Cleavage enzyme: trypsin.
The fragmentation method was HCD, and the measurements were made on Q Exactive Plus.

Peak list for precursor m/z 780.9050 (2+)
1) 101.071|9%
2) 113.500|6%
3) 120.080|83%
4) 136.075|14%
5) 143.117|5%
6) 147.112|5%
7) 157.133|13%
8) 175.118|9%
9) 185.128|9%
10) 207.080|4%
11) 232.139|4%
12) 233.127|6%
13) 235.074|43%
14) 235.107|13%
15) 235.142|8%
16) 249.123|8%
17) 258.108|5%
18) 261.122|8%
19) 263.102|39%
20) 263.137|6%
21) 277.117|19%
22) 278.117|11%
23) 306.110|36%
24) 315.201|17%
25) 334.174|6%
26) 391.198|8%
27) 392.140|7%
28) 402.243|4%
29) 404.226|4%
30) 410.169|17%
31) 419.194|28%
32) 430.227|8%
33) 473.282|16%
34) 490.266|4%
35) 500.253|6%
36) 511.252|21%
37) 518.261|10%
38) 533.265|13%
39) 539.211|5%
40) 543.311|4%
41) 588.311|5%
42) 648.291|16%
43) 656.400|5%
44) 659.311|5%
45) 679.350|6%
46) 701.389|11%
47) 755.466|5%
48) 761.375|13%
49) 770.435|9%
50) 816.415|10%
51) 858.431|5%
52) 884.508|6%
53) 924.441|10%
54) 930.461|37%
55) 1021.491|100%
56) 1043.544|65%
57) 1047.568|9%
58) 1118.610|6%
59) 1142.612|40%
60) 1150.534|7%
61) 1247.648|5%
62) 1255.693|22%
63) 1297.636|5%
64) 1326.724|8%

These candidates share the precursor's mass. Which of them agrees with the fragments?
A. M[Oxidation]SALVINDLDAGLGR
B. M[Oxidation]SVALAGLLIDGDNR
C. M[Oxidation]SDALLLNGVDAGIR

(A)

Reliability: very high, 99%
Peak labels:
1043.54 → y_10
235.07 → b_2
1142.61 → y_11
930.46 → y_9
306.11 → b_3
419.19 → b_4
1255.69 → y_12
473.28 → y_5
278.12 → a_3
701.39 → y_7
816.42 → y_8
518.26 → b_5
175.12 → y_1
1326.72 → y_13
391.20 → a_4
500.25 → b_5-H2O
588.31 → y_6
207.08 → a_2
402.24 → y_4
232.14 → y_2
490.27 → a_5
Probable second peptide in the scan: FDFEPYIDEQTR, charge 2, m/z 780.35; its peaks: b_2 263.10, y_3 404.23, b_3 410.17, y_4 533.27, b_4 539.21, y_5 648.29, y_6 761.38, y_7 924.44, y_8 1021.49, y_9 1150.53